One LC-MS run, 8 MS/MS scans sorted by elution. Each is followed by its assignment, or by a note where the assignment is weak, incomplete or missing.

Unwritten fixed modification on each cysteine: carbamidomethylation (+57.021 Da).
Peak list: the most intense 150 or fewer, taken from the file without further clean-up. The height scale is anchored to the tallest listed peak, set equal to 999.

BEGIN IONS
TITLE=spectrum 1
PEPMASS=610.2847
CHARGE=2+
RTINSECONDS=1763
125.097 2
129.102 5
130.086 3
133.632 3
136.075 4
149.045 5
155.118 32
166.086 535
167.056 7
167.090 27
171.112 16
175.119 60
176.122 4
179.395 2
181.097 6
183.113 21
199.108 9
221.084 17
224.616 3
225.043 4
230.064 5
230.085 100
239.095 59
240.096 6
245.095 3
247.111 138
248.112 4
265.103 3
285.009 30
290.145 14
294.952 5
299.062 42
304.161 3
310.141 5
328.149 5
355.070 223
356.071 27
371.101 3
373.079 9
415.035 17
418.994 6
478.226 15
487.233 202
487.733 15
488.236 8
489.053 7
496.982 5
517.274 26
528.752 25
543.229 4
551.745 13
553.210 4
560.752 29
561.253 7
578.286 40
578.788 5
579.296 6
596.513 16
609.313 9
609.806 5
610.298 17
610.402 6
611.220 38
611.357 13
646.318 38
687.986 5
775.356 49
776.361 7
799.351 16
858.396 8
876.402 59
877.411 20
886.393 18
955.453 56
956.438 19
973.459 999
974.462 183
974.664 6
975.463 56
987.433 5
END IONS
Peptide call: VM(+15.99)PTEENIDR (confident)
PTMs: oxidation on M2; Calculated mass: 1218.5551 Da; Protein: Sec1 family domain-containing protein 1 (SCFD1, Q8WVM8); Protein positions: 92-101; Neutral mass: 1218.555 Da
Labelled peaks: y8 at 973.459, y8^2 at 487.233, y8+i at 974.462, b2 at 247.111, y1 at 175.119, y7 at 876.402, y8+2i at 975.463, y8-H2O at 955.453, y6 at 775.356, parent-CH4SO^2 at 578.286, y5 at 646.318, y9^2 at 560.752, y4 at 517.274, y9-CH4SO^2 at 528.752, b2-CH4SO at 183.113, y7+i at 877.411, y8-NH3 at 956.438, int. PT-CO at 171.112, y8^2+i at 487.733, y8-H2O^2 at 478.226, y2 at 290.145, y9-H2O^2 at 551.745, int. PT at 199.108, y8^2+2i at 488.236, y7-H2O at 858.396, y6+i at 776.361, y9^2+i at 561.253, int. PT-H2O at 181.097, parent-CH4SO^2+i at 578.788, int. PTE-H2O at 310.141, int. PTE at 328.149, b2+i at 248.112, y1+i at 176.122, int. M(+15.99)P at 245.095

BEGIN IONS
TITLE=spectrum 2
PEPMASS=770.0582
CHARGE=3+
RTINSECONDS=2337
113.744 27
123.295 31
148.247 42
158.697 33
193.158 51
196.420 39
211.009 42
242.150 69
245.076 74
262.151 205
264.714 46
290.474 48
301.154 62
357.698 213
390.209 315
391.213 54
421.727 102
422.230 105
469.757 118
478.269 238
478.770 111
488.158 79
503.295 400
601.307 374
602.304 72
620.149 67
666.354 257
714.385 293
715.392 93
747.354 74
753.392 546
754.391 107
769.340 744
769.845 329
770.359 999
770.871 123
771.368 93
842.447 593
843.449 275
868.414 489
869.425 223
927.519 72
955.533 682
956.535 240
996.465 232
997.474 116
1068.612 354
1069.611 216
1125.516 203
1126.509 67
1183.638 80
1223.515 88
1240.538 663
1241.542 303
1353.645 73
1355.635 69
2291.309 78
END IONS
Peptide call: RTSQQLQLIDEQDSYIQSR (confident)
PTMs: none; Calculated mass: 2307.1455 Da; Protein: Syntaxin-5 (STX5, Q13190); Protein positions: 251-269; Neutral mass: 2307.153 Da
Labelled peaks: b8 at 955.533, y10 at 1240.538, b7 at 842.447, y6 at 753.392, y7 at 868.414, y4 at 503.295, b5 at 601.307, b9 at 1068.612, y3 at 390.209, y10+i at 1241.542, b6 at 714.385, b7+i at 843.449, y5 at 666.354, b8+i at 956.535, b8^2 at 478.269, y8 at 996.465, y7+i at 869.425, b9+i at 1069.611, b6^2 at 357.698, y2 at 262.151, y9 at 1125.516, b8-NH3^2 at 469.757, y8+i at 997.474, b8^2+i at 478.770, y6+i at 754.391, b7^2+i at 422.230, b7^2 at 421.727, b6+i at 715.392, y10-NH3 at 1223.515, b10 at 1183.638, int. DE at 245.076, y11 at 1353.645, int. QL at 242.150, b5^2 at 301.154, y3+i at 391.213

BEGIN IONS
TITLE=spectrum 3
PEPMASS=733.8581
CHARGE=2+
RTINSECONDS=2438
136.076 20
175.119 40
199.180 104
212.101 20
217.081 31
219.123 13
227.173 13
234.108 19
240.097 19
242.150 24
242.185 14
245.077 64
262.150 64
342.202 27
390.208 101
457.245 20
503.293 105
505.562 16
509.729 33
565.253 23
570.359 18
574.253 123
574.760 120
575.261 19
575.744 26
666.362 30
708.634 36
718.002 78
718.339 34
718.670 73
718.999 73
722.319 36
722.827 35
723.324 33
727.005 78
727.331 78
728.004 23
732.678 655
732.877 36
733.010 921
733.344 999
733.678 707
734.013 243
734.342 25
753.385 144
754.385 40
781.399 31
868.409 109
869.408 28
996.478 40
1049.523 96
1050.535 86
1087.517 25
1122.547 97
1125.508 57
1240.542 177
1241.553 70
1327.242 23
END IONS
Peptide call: LIDEQDSYIQSR (confident)
PTMs: none; Calculated mass: 1465.7049 Da; Protein: Syntaxin-5 (STX5, Q13190); Protein positions: 258-269; Neutral mass: 1465.702 Da
Labelled peaks: y10 at 1240.542, y6 at 753.385, y7 at 868.409, y4 at 503.293, a2 at 199.180, y3 at 390.208, y10+i at 1241.553, y2 at 262.150, int. DE at 245.077, y9 at 1125.508, y1 at 175.119, y6+i at 754.385, y8 at 996.478, int. DE-CO at 217.081, y5 at 666.362, y7+i at 869.408, b3 at 342.202, int. IQ at 242.150, imm(Y) at 136.076, b2 at 227.173

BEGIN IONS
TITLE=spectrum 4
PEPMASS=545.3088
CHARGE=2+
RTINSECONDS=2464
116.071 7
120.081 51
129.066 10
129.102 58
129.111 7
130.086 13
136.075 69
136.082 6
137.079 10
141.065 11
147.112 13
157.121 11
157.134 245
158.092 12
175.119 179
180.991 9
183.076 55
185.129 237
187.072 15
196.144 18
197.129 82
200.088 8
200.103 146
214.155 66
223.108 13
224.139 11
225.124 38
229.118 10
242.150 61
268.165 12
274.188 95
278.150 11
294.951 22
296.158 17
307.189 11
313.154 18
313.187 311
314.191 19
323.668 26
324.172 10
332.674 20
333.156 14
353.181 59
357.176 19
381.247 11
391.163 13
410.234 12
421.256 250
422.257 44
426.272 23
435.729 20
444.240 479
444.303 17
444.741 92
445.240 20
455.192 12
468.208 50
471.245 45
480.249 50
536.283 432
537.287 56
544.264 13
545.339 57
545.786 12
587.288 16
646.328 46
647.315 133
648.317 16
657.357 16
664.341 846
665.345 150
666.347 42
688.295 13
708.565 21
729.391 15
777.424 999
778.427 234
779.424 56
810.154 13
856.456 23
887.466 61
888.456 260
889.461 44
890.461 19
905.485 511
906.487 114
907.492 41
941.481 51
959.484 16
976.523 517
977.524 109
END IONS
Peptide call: IAQLQDFVR (confident)
PTMs: none; Calculated mass: 1088.5978 Da; Protein: Syntaxin-5 (STX5, Q13190); Protein positions: 150-158; Neutral mass: 1088.603 Da
Labelled peaks: y6 at 777.424, y5 at 664.341, y8 at 976.523, y7 at 905.485, y7-H2O^2 at 444.240, y4 at 536.283, b3 at 313.187, y7-NH3 at 888.456, y3 at 421.256, a2 at 157.134, b2 at 185.129, y6+i at 778.427, y1 at 175.119, y5+i at 665.345, int. AQ at 200.103, y5-NH3 at 647.315, y7+i at 906.487, y8+i at 977.524, y2 at 274.188, y7-H2O^2+i at 444.741, int. QL-CO at 214.155, int. QL at 242.150, y7-H2O at 887.466, y4+i at 537.287, y6+2i at 779.424, imm(F) at 120.081, y8-NH3^2 at 480.249, y5-H2O at 646.328, y7-NH3+i at 889.461, y3+i at 422.257, y5+2i at 666.347, y7+2i at 907.492, y5-H2O^2 at 323.668, b4 at 426.272, y5^2 at 332.674, y7-H2O^2+2i at 445.240, int. LQD at 357.176, y7-NH3+2i at 890.461, b3+i at 314.191, b3-NH3 at 296.158, y5-NH3+i at 648.317, int. QDF at 391.163, y1-NH3 at 158.092, y5-H2O^2+i at 324.172

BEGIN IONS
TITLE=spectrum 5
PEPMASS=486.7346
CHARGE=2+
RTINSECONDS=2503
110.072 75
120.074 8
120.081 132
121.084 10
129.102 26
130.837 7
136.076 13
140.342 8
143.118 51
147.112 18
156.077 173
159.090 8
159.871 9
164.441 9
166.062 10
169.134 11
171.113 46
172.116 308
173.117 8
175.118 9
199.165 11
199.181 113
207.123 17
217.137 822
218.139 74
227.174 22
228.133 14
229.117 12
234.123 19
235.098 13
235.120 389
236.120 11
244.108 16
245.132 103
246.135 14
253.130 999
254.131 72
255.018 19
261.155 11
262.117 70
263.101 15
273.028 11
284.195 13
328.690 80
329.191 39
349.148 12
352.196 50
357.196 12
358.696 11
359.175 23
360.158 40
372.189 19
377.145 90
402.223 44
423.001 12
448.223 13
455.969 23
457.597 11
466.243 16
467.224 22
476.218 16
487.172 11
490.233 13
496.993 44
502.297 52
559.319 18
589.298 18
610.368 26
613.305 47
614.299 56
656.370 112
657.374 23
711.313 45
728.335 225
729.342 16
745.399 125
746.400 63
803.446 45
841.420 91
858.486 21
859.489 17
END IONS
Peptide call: MLNFN(+0.98)VPH (leaning) or MLN(+0.98)FNVPH (doubtful)
Localization is not certain.
Protein: Sec1 family domain-containing protein 1 (SCFD1, Q8WVM8); Protein positions: 26-33; Neutral mass: 971.455 Da
Labelled peaks under the best match: y2 at 253.130, a2 at 217.137, y2-H2O at 235.120, y6 at 728.335, y1 at 156.077, imm(F) at 120.081, b2 at 245.132, y7 at 841.420, int. NFN(+0.98) at 377.145, imm(H) at 110.072, a2+i at 218.139, y2+i at 254.131, int. NF at 262.117, y5 at 614.299, y3 at 352.196, y6-NH3 at 711.313, b3 at 359.175, y4 at 467.224, int. NF-CO at 234.123, y6+i at 729.342, int. FN(+0.98) at 263.101, b2+i at 246.135, int. LN at 228.133, int. LNFN(+0.98) at 490.233, imm(F)+i at 121.084

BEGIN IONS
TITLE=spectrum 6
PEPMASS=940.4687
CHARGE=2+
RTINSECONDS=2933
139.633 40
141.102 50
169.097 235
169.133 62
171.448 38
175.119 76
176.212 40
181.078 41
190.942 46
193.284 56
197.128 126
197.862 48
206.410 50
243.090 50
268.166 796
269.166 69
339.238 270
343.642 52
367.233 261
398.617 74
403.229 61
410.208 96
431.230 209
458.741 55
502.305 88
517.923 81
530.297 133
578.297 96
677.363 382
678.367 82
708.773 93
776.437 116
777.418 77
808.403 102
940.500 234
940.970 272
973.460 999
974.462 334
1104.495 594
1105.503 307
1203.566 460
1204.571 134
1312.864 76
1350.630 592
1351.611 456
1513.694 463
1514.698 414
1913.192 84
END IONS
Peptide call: VPAVYFVMPTEENIDR (confident)
PTMs: none; Calculated mass: 1878.9186 Da; Protein: Sec1 family domain-containing protein 1 (SCFD1, Q8WVM8); Protein positions: 86-101; Neutral mass: 1878.923 Da
Labelled peaks: y8 at 973.460, b3 at 268.166, y9 at 1104.495, y11 at 1350.630, y12 at 1513.694, y10 at 1203.566, y12+i at 1514.698, b6 at 677.363, y8+i at 974.462, y9+i at 1105.503, a4 at 339.238, b4 at 367.233, int. PA at 169.097, int. PAVY at 431.230, y10+i at 1204.571, b5 at 530.297, b2 at 197.128, b7 at 776.437, int. VYF at 410.208, int. PAVYF at 578.297, a5 at 502.305, b6+i at 678.367, y1 at 175.119, b3+i at 269.166, a2 at 169.133, y3 at 403.229, int. PA-CO at 141.102

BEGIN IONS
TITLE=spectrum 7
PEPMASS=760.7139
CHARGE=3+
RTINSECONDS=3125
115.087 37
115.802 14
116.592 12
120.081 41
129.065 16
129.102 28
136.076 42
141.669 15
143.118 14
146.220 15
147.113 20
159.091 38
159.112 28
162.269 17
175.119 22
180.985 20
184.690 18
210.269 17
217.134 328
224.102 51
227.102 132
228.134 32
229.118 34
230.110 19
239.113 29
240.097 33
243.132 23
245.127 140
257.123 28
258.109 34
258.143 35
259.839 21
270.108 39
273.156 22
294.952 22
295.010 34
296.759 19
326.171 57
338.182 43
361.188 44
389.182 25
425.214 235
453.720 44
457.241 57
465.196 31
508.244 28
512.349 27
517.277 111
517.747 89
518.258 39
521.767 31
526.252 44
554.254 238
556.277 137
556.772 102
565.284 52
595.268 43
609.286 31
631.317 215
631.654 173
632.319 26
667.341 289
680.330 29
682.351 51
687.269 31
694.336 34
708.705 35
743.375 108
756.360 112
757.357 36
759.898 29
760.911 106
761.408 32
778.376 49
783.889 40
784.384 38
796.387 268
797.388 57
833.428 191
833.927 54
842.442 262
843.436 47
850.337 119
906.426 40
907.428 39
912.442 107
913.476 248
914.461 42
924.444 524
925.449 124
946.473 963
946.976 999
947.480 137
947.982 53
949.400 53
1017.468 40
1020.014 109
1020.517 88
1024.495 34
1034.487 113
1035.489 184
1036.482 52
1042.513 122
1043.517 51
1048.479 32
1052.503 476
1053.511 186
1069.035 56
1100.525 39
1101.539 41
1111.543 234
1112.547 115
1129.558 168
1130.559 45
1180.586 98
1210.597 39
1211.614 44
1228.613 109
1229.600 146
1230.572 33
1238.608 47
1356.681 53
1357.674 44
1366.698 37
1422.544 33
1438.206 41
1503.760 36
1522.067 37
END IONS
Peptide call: KGSPFPEVAESVQQELESYR (confident)
PTMs: none; Calculated mass: 2279.1070 Da; Protein: Sec1 family domain-containing protein 1 (SCFD1, Q8WVM8); Protein positions: 330-349; Neutral mass: 2279.120 Da
Labelled peaks: y7 at 924.444, y8 at 1052.503, int. PF-CO at 217.134, y5 at 667.341, y6 at 796.387, b8 at 842.442, b9 at 913.476, y4 at 554.254, y3 at 425.214, b11-H2O at 1111.543, y8+i at 1053.511, y8-NH3 at 1035.489, b11 at 1129.558, int. PF at 245.127, b11-H2O^2 at 556.277, int. PE at 227.102, y7+i at 925.449, b10 at 1042.513, b11-H2O+i at 1112.547, y8-H2O at 1034.487, b5 at 517.277, b12 at 1228.613, b7 at 743.375, y8-H2O^2 at 517.747, int. PEV at 326.171, y6+i at 797.388, b9^2 at 457.241, b13 at 1356.681, b11^2 at 565.284, b10+i at 1043.517, y6-H2O at 778.376, y10 at 1238.608, b11+i at 1130.559, y7-H2O^2 at 453.720, b13+i at 1357.674, int. PEVAE at 526.252, y2 at 338.182, imm(Y) at 136.076, imm(F) at 120.081, y7-H2O at 906.426, b12-H2O at 1210.597, y7-H2O+i at 907.428, int. QE at 258.109, b10-H2O at 1024.495, int. EV at 229.118, int. QE-H2O at 240.097, int. VQ at 228.134, b10^2 at 521.767, int. QQ at 257.123, int. GSPF at 389.182, int. EL at 243.132, y1 at 175.119, b3 at 273.156

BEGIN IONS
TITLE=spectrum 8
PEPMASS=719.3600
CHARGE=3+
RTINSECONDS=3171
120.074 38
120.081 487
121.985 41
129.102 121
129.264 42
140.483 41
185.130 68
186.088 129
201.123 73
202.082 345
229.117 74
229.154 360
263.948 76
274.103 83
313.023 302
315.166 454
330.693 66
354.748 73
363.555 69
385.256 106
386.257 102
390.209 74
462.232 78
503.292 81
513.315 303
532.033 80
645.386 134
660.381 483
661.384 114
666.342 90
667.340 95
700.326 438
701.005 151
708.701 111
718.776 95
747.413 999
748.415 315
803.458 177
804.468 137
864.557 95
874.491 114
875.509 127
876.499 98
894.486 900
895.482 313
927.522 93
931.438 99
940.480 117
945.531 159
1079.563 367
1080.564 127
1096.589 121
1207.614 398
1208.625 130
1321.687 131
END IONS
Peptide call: NSLFTGDTLGAGQFSFQRPL (fairly confident)
PTMs: none; Calculated mass: 2155.0698 Da; Protein: Sec1 family domain-containing protein 1 (SCFD1, Q8WVM8); Protein positions: 238-257; Neutral mass: 2155.058 Da
Labelled peaks: y6 at 747.413, y7 at 894.486, imm(F) at 120.081, y5 at 660.381, b3 at 315.166, y11 at 1207.614, y9 at 1079.563, y2 at 229.154, b2 at 202.082, y6+i at 748.415, y7+i at 895.482, y4 at 513.315, y11+i at 1208.625, int. GQ at 186.088, y9+i at 1080.564, y5+i at 661.384, y3 at 385.256, b9-H2O at 931.438, int. TGD at 274.103, b4 at 462.232, int. SL at 201.123, y5^2 at 330.693

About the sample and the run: The biological material was derived from Homo sapiens. Fragmentation used: HCD.